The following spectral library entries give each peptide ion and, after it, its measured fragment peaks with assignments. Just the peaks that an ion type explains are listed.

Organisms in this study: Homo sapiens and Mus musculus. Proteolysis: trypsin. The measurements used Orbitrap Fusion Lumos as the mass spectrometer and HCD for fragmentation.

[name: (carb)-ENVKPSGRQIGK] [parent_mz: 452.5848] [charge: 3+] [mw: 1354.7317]
M/Z        rel_int    label
145.061    13         a1
147.113    41         y1
173.056    33         b1
186.124    21         y2-H2O
204.134    11         y2
228.171    8          internal-VK
287.099    21         b2
412.742    11         y8-H2O 2+
421.746    93         y8 2+
446.910    21         precursor-NH3 3+
476.787    8          y9-H2O 2+
477.281    9          y9-NH3 2+
485.793    66         y9 2+
520.262    8          b9 2+
535.327    12         y10 2+
583.831    12         y11-NH3 2+
592.348    28         y11 2+
639.359    8          internal-PSGRQI
745.430    19         y7
824.471    9          y8-H2O
825.460    12         y8-NH3
842.482    100        y8
970.578    8          y9
Assignment confidence: good

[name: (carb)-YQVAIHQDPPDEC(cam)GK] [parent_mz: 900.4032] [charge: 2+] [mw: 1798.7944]
M/Z        rel_int    label
147.113    1          y1
179.081    2          a1
204.134    5          y2
207.076    2          b1
266.125    1          internal-HQ
299.172    2          internal-QVA
310.140    1          internal-DPP
318.108    1          b2-NH3
335.135    17         b2
364.165    8          y3
381.151    11         internal-HQD
434.203    20         b3
439.182    2          internal-PPDE
475.197    3          y4-H2O
493.207    8          y4
494.236    3          internal-IHQD
505.241    21         b4
591.745    4          y10 2+
599.214    2          internal-PPDEC(cam)
608.234    3          y5
618.324    3          b5
648.283    1          y11 2+
656.234    1          internal-PPDEC(cam)G
683.806    2          y12 2+
705.287    7          y6
727.388    1          a6
733.339    3          y13 2+
755.382    5          b6
784.330    7          y7-H2O
788.857    2          y14-NH3 2+
797.367    2          y14 2+
802.339    100        y7
883.441    5          b7
891.889    4          precursor-NH3 2+
917.364    7          y8
981.441    5          b8-NH3
998.467    30         b8
1027.413   2          y9-H2O
1028.399   6          y9-NH3
1045.422   4          y9
1095.518   1          b9
1182.482   21         y10
1295.566   7          y11
1307.596   3          b11
1366.602   10         y12
1436.646   2          b12
1465.672   4          y13
Assignment confidence: good

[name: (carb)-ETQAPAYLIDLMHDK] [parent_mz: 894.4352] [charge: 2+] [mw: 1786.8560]
M/Z        rel_int    label
145.061    9          a1
147.113    5          y1
169.097    8          internal-AP
173.055    28         b1
200.103    6          internal-QA
230.113    26         internal-TQ
256.093    14         b2-H2O
274.103    10         b2
301.150    20         internal-TQA
332.160    9          internal-PAY
384.151    50         b3-H2O
399.199    17         y3
402.162    23         b3
445.244    9          internal-PAYL
455.188    8          b4-H2O
473.199    31         b4
530.239    11         y4
643.322    17         y5
658.342    16         y11 2+
658.841    24         y11 2+ iso1
673.355    10         internal-PAYLID
758.350    19         y6
871.434    18         y7
984.516    19         y8
1147.579   16         y9
1148.585   16         y9 iso1
1218.618   8          y10
1219.621   11         y10 iso1
1315.669   100        y11
1386.705   19         y12
1387.709   31         y12 iso1
Assignment confidence: good

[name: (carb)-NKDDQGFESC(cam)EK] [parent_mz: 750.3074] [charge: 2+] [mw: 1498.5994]
M/Z        rel_int    label
147.113    21         y1
244.130    6          internal-KD
258.145    12         y2-H2O
269.124    18         b2-NH3
276.156    17         y2
377.112    5          internal-ESC(cam)
384.151    21         b3-NH3
401.178    16         b3
436.186    26         y3
499.179    21         b4-NH3
516.206    16         b4
523.218    66         y4
627.236    7          b5-NH3
634.252    8          y5-H2O
652.261    31         y5
671.782    27         y11 2+
741.795    51         precursor-NH3 2+
742.296    84         precursor-NH3 2+ iso1
799.329    17         y6
856.350    78         y7
966.392    6          y8-H2O
967.382    35         y8-NH3
984.408    24         y8
985.412    27         y8 iso1
1099.436   53         y9
1196.454   9          y10-H2O
1197.445   15         y10-NH3
1214.463   71         y10
1215.465   100        y10 iso1
Assignment confidence: good